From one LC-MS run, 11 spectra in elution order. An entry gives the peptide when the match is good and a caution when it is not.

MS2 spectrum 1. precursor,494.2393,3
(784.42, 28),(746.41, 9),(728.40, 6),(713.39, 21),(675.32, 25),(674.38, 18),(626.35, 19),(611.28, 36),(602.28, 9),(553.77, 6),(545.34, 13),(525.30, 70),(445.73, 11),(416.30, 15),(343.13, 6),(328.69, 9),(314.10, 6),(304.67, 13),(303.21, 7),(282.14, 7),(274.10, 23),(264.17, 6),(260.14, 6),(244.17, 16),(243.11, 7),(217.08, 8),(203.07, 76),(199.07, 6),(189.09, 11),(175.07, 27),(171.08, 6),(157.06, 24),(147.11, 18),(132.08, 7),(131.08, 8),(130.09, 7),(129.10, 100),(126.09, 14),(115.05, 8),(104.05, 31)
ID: (cam)-TGTAEMSSILEER (prob. 30%); alternatively KMKDTDSEEEIR (prob. 10%)
Peak identities for the first candidate: Imm-M at 104.05, a1 at 131.08, y6-H2O at 728.40, y6 at 746.41

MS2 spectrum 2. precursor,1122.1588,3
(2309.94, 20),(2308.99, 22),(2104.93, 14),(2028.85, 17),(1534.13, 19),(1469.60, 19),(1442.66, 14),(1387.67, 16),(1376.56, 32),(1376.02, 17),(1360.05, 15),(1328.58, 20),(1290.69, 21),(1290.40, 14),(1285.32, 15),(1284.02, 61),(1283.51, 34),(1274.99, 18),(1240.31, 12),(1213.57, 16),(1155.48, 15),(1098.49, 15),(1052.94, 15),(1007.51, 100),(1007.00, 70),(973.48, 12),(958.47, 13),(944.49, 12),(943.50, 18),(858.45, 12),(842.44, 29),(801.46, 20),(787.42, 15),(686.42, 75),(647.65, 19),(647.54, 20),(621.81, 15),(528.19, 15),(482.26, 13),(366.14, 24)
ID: IALESVGQPEEQMESGN(deam)C(cam)SGGDDDWTHLSSK (prob. 35%); alternatively IALESVGQPEEQ(deam)MESGNC(cam)SGGDDDWTHLSSK (prob. 15%)
Peak identities for the first candidate: y7 at 858.45, y8 at 973.48, b10-NH3 at 1007.51, y23-H2O 2+ at 1274.99, y23 2+ at 1284.02, y25 2+ at 1376.56, y27 2+ at 1469.60, y28 2+ at 1534.13, b20 at 2104.93

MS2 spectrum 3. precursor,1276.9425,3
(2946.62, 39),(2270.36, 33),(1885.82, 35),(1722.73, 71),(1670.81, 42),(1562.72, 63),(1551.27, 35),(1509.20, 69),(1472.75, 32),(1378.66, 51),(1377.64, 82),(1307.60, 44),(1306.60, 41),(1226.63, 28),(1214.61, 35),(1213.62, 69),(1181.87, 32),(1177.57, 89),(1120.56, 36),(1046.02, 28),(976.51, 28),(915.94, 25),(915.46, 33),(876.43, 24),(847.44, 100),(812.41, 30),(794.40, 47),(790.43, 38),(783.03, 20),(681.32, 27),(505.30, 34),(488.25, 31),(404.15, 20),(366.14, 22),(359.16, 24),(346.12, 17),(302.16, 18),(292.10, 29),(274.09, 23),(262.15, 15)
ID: SGGASEPLLPHQ(deam)PSLETQLYC(cam)GQAEGGSEGPSTSGTLK (prob. 75%); alternatively SGGASEPLLPHQPSLETQ(deam)LYC(cam)GQAEGGSEGPSTSGTLK (prob. 5%)
Peak identities for the first candidate: int(C(cam)GQ) at 346.12, y5 at 505.30, b8-H2O at 681.32, y8 at 790.43, b9-H2O at 794.40, b9 at 812.41, y9 at 847.44, b18 2+ at 915.94, y10 at 976.51, y12 at 1120.56, y13 at 1177.57, y14 at 1306.60, y14 iso1 at 1307.60, y15 at 1377.64, b15 at 1472.75, y29 2+ at 1509.20, y17 at 1562.72, y32 2+ at 1670.81, y18 at 1722.73, y19 at 1885.82

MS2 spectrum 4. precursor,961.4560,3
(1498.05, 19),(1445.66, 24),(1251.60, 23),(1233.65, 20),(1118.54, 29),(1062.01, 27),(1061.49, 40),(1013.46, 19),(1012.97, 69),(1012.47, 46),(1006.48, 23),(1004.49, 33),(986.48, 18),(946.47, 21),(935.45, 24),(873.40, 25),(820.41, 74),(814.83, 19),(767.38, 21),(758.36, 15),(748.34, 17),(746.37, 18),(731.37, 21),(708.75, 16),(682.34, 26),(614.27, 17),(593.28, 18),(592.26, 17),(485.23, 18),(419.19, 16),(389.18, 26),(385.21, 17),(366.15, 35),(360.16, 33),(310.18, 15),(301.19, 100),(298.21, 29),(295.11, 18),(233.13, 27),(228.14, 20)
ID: LAILEDYADPFDVQETGEGSGGTSGAPGK via the M+1 peak (prob. 55%)
Peak identities: b3 at 298.21, y3 at 301.19, int(DPF) at 360.16, y9 at 731.37, b9-H2O at 986.48, b9 at 1004.49, y13 at 1061.49

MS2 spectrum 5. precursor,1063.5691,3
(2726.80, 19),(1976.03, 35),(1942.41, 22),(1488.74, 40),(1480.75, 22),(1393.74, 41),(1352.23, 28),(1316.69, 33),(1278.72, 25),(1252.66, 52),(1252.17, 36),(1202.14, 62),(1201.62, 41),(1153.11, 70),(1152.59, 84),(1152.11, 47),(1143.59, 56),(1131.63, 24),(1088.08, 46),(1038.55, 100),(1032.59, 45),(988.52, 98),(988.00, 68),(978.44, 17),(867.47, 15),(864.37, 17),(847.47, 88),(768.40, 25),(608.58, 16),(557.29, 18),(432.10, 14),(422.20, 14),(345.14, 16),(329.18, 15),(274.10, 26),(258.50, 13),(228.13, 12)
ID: IVSGEAQTVQ(deam)VTPENLQDFVGKPVFTVER (prob. 35%); alternatively IVSGEAQTVQVTPEN(deam)LQDFVGKPVFTVER (prob. 30%); alternatively IVSGEAQTVQVTPENLQ(deam)DFVGKPVFTVER (prob. 10%); alternatively IVSGEAQTVQVTPENLQDFVGKPVFTVER via the M+1 peak (prob. 5%)
Protein's organism: Mus musculus
Peak identities for the first candidate: int(NL) at 228.13, int(SGE) at 274.10, int(QTV) at 329.18, int(SGEA) at 345.14, b6 at 557.29, b8-H2O at 768.40, y7 at 847.47, b9-H2O at 867.47, y9 at 1032.59, y18 2+ at 1038.55, y19 2+ at 1088.08, y10 at 1131.63, y20-H2O 2+ at 1143.59, y20 2+ at 1152.59, y21 2+ at 1202.14, y22 2+ at 1252.66, y11 at 1278.72, y23 2+ at 1316.69, y24 2+ at 1352.23, y12 at 1393.74, y27 2+ at 1488.74

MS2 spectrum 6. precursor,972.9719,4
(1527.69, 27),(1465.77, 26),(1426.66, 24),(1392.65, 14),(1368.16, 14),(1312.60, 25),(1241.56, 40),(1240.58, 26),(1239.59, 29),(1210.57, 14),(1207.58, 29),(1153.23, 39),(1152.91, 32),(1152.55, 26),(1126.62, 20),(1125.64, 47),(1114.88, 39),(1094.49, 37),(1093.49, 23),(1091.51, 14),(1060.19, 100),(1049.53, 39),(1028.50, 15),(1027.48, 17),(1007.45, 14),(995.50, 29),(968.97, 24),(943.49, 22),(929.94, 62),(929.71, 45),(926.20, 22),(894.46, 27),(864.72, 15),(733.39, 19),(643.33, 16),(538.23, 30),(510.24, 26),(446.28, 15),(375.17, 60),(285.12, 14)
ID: ATPYN(deam)YPVPVRDDGNMPDVPSHPQDPLGPSLDWLK (prob. 30%); alternatively ATPYNYPVPVRDDGNMPDVPSHPQDPLGPSLDWLK via the M+1 peak (prob. 25%); alternatively ATPYNYPVPVRDDGN(deam)MPDVPSHPQDPLGPSLDWLK (prob. 25%)
Peak identities for the first candidate: y3 at 446.28, y13 2+ at 733.39, y33 4+ at 929.94, y17 2+ at 943.49, y19 2+ at 1049.53, y29 3+ at 1060.19, b20-H2O 2+ at 1091.51, y10 at 1125.64, b33 3+ at 1210.57, y33 3+ at 1239.59, y13 at 1465.77

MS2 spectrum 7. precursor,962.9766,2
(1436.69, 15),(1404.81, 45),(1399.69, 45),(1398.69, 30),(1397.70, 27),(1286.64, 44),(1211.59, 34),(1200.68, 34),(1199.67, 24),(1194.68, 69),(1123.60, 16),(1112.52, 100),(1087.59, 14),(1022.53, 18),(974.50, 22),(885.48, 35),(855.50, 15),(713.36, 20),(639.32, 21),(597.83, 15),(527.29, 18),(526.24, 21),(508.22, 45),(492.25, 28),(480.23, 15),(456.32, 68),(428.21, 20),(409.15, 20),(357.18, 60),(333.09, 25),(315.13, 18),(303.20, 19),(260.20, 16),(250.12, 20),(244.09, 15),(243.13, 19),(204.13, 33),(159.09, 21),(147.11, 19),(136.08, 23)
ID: VADQLWVPDTYFLNDK via the M+1 peak (prob. 75%)
Peak identities: Imm-Y at 136.08, y1 at 147.11, Imm-W at 159.09, int(ADQ) at 315.13, int(DQL) at 357.18, int(ADQL) at 428.21, b5 at 527.29, b6 at 713.36, y9 at 1112.52, y10 at 1211.59

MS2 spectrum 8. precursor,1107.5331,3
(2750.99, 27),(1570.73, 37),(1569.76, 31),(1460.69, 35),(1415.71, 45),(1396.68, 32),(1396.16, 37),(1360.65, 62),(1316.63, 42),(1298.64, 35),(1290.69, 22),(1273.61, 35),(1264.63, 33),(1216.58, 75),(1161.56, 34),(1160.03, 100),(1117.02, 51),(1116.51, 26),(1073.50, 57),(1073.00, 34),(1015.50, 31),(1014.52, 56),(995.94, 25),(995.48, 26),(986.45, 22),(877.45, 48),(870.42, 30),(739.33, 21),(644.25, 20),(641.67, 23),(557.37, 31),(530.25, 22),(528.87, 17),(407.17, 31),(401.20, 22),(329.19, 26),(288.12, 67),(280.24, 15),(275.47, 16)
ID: unassigned

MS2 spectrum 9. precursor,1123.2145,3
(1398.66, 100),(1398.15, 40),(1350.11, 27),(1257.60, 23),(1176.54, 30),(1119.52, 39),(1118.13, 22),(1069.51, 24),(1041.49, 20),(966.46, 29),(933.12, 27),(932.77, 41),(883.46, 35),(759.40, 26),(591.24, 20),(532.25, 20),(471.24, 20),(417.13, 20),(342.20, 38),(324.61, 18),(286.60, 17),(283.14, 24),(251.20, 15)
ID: DLLETPGQYLVYN(deam)GDLVEYDADHMAQLQR (prob. 75%)
Peak identities: int(PGQ) at 283.14, b3 at 342.20, b4 at 471.24, y7 at 883.46, y9 at 1069.51, y19 2+ at 1119.52, y21 2+ at 1257.60, y23 2+ at 1350.11, y24 2+ at 1398.66

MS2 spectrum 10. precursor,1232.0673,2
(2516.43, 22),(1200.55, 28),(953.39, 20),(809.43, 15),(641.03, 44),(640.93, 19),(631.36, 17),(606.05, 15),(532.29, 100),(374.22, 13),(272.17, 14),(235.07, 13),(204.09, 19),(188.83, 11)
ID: SRC(cam)SSIGVQDSEFPDHQPYPR via the M+1 peak (prob. 55%)
Peak identities: y2 at 272.17, y4 at 532.29

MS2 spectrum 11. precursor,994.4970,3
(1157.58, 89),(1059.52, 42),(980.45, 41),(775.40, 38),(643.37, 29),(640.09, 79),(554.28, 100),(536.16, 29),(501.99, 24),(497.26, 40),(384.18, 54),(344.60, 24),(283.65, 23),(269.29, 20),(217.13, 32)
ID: unassigned

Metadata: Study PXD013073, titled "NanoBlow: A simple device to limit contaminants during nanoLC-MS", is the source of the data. organism=Mus musculus. The study tests a simple gas-curtain device (NanoBlow) that keeps contaminant ions out of the mass spectrometer inlet during nanoLC-MS. A mouse brain tryptic digest was injected repeatedly at two peptide loads to follow contaminant build-up and peptide identifications over many injections. Conditions of this sample: material: brain tryptic digest; dose: 100 ng peptide injected. Digest: trypsin. Peptides were fragmented with HCD and the spectra were recorded on Q Exactive.